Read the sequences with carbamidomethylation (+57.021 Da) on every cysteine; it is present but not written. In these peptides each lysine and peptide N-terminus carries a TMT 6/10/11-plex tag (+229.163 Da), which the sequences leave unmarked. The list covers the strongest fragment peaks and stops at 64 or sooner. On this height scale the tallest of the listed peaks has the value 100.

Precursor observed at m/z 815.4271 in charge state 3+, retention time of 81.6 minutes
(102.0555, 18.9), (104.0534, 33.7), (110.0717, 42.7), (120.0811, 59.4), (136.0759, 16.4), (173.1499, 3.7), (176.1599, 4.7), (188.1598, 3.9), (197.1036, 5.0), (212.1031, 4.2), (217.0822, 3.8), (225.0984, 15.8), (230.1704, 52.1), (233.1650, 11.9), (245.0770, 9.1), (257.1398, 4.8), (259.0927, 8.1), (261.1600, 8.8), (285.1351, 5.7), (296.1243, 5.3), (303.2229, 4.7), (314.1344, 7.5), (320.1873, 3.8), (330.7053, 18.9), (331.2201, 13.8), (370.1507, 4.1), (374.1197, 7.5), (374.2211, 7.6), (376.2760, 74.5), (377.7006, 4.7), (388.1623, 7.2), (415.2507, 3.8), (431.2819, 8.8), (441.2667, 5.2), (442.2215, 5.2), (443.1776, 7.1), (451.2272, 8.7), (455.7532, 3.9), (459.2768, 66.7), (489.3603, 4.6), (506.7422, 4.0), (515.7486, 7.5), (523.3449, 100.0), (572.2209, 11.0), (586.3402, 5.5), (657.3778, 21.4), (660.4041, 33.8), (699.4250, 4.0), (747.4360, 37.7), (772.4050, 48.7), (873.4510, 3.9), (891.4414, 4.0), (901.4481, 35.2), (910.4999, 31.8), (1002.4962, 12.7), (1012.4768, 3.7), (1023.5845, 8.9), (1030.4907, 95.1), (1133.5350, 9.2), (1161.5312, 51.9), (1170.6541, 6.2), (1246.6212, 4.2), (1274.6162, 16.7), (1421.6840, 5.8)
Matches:
1) TQPTDEEMLFIYSHFK (confidence 99%)
Chemical formula: C107[13C]8H172N22[15N]2O32S
Precursor mass error: +3.9 ppm
Bonds covered: 14 of 15
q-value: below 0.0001
Peak labels: immonium E = 102.06, immonium M = 104.05, immonium H = 110.07, immonium F = 120.08, immonium Y = 136.08, internal SH-CO = 197.10, internal TD = 217.08, internal SH = 225.10, cleaved tag = 230.17, internal LF-CO = 233.17, internal DE = 245.08, internal HF-CO = 257.14, internal EE = 259.09, internal LF = 261.16, internal HF = 285.14, internal PTD-H2O = 296.12, a1 = 303.22, internal PTD = 314.13, y3^2 = 330.71, b1 = 331.22, internal YSH-H2O = 370.15, internal DEE = 374.12, y4^2 = 374.22, y1 = 376.28, internal YSH = 388.16, a2 = 431.28, b2-H2O = 441.27, internal PTDE = 443.18, y5^2 = 455.75, b2 = 459.28, y2 = 523.34, internal PTDEE = 572.22, b4 = 657.38, y3 = 660.40, y4 = 747.44, b5 = 772.41, a6 = 873.45, b6 = 901.45, y5 = 910.50, a7 = 1002.50, b7-H2O = 1012.48, y6 = 1023.58, b7 = 1030.49, a8 = 1133.54, b8 = 1161.53, y7 = 1170.65, a9 = 1246.62, b9 = 1274.62, b10 = 1421.68

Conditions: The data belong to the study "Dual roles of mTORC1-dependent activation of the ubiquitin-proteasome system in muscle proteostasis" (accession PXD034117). Organism: Mus musculus. Recorded for this sample: material: skeletal muscle. enzyme=trypsin. Source instrument: Q Exactive HF.